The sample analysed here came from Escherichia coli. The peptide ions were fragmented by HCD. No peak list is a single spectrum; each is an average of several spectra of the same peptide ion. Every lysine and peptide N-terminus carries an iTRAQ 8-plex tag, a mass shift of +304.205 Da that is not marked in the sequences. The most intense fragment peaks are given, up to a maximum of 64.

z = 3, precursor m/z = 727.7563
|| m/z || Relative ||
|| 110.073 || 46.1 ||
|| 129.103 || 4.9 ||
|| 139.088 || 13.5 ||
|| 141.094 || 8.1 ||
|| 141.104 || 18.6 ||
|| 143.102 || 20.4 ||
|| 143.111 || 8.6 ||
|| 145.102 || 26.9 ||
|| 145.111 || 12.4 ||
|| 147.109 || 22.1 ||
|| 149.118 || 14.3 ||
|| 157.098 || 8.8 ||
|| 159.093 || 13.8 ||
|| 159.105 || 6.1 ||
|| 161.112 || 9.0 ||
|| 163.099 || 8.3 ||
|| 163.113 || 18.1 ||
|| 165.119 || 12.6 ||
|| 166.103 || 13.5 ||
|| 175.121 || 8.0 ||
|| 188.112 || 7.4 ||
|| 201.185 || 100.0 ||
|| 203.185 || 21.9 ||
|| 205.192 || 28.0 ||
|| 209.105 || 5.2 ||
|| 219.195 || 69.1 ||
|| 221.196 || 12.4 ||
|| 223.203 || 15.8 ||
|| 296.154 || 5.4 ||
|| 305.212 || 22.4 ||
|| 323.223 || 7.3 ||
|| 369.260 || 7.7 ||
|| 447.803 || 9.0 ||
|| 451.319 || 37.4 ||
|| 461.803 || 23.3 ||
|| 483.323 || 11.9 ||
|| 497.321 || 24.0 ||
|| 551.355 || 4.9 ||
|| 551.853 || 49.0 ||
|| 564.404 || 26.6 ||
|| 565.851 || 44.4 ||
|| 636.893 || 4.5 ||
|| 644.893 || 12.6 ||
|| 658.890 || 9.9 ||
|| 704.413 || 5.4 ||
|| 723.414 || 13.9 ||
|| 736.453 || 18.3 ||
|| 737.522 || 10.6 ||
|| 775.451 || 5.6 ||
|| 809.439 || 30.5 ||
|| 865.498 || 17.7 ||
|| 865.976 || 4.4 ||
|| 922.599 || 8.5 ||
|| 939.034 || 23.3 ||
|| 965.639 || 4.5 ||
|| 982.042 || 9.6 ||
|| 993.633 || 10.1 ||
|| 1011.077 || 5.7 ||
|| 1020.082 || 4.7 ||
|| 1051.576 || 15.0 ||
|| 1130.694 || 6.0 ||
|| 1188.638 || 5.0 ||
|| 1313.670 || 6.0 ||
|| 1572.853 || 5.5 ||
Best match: KGQAHWEGDIK
Estimated confidence: near certain
PTMs: only the fixed ones | Intensity explained: 38% | Bond coverage: 8 of 10 | Species: Escherichia coli
Identified fragments: 110.073 (Imm-H) | 565.851 (b5^2) | 451.319 (y1) | 809.439 (b9^2) | 564.404 (y2) | 497.321 (b4^2) | 461.803 (b3^2) | 305.212 (cleaved tag) | 736.453 (y4) | 865.498 (y5) | 1051.576 (y6) | 723.414 (b7^2) | 159.093 (Imm-W) | 737.522 (b1) | 993.633 (b4) | 658.890 (b6^2) | 922.599 (b3) | 369.260 (b1^2) | 1130.694 (b5) | 1188.638 (y7) | 965.639 (a4) | 865.976 (b10^2)